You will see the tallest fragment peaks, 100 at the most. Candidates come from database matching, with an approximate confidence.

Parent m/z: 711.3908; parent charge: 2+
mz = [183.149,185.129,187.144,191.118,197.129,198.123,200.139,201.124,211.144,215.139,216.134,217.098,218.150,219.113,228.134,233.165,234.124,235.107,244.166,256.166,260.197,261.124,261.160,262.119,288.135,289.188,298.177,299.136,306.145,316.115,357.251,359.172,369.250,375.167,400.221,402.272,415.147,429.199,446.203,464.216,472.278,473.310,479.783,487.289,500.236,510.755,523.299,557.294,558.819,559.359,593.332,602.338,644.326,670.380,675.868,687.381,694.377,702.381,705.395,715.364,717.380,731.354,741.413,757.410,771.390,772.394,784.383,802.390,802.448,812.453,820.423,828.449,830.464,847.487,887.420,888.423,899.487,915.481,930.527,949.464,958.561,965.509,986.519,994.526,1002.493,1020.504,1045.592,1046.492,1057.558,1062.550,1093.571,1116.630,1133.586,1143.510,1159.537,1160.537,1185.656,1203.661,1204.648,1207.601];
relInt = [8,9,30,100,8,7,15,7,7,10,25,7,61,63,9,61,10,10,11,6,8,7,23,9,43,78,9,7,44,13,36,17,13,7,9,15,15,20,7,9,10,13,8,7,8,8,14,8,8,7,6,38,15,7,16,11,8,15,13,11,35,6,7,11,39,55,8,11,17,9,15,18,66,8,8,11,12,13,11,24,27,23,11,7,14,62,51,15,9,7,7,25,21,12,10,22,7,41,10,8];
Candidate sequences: {"AFSASKLDEAIAAK": 0.90}
Formula: C63H104N16O21; Theoretical neutral mass: 1420.7562 Da; Matched intensity: 60%; Bond coverage: 12 of 13; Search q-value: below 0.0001; Source protein: Sulfur oxidation protein SoxY (soxY, Q8KDM9); Residues: 37-50; Protein's organism: Chlorobaculum tepidum; Observed mass: 1420.767 Da; Residues the ladder does not order: A13-K14
Peak identities:
internal AI 185.13
a2 191.12
internal SK-H2O 198.12
y2-H2O 200.14
y2-NH3 201.12
internal SK 216.13
internal FS-H2O 217.10
y2 218.15
b2 219.11
internal FS 235.11
internal AIA 256.17
b3-H2O 288.14
y3 289.19
b3 306.15
internal DEA 316.12
b4-H2O 359.17
y4 402.27
internal LDEA 429.20
b5-H2O 446.20
b5 464.22
y5 473.31
y9^2+ 479.78
b10^2+ 510.76
y10^2+ 523.30
y11^2+ 558.82
y12-H2O^2+ 593.33
y12^2+ 602.34
y13^2+ 675.87
b7-H2O 687.38
parent-H2O^2+ 702.38
b7 705.40
y7 717.38
y8-H2O 812.45
b8 820.42
y8 830.46
b9 949.46
y9 958.56
b10-H2O 1002.49
b10 1020.50
y10 1045.59
y11 1116.63
b11 1133.59
y12-H2O 1185.66
y12 1203.66
Further peaks fit a co-eluting peptide: TINQYGADITIGR, 2+, precursor 711.37. Ions: b2 215.14, y5 559.36, y8 802.45, y9 965.51, y10 1093.57

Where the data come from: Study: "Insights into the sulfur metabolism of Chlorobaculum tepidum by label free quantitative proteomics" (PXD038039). Organism: Chlorobaculum tepidum TLS. Experimental condition: material: whole cell lysate; time: 20 hours post incubation. The peptides come from proteins digested with trypsin. Fragmented by HCD.